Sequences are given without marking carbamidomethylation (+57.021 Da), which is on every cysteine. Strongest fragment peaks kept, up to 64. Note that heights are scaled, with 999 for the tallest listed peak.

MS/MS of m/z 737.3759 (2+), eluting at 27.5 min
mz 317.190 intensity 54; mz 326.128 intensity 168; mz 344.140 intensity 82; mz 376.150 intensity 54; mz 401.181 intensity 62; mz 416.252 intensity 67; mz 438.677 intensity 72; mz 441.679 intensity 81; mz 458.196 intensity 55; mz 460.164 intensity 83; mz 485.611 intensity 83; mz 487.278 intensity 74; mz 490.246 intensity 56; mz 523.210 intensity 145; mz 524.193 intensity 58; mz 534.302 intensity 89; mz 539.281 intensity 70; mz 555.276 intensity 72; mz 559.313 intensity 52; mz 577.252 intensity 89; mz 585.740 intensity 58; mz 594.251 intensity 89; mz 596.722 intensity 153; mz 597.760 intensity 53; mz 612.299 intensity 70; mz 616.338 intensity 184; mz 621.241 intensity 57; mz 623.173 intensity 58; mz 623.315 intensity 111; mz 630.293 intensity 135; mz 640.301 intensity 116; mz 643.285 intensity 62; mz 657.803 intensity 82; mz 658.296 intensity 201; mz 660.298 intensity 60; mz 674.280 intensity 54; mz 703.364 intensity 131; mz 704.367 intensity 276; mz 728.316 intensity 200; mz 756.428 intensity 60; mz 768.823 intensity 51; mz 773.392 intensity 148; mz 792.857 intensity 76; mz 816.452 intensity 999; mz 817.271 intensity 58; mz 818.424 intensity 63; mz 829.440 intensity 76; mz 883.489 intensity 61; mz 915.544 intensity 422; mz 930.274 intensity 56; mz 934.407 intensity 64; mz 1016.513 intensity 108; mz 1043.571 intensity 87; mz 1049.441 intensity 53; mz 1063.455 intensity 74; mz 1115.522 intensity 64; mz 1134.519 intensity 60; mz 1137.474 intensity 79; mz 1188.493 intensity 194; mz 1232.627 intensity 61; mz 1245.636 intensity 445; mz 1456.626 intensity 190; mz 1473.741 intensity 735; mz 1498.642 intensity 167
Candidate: EVDSQVISEAVAAR (almost certain, 99%)
PTMs: none | Chemical formula: C61H104N18O24 | Precursor mass error: -6.7 ppm | Bonds covered: 8 of 13 | Protein match: Uncharacterized protein (PDIGIT_LOCUS8169, A0A9W4XVW0) | Location: 4941-4954 | Species: Periconia digitata | Observed mass: 1472.737 Da
Interpreted peaks: 317.190 [y3] | 326.128 [b3-H2O] | 344.140 [b3] | 416.252 [y4] | 616.338 [y6] | 623.315 [y12++] | 640.301 [b6-H2O] | 658.296 [b6] | 703.364 [y7] | 816.452 [y8] | 1043.571 [y10] | 1245.636 [y12] | 1473.741 [precursor]

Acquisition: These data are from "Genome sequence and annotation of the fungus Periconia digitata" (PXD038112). The sample is from Periconia digitata. The proteins had been digested by trypsin. Instrument for these spectra: timsTOF Pro.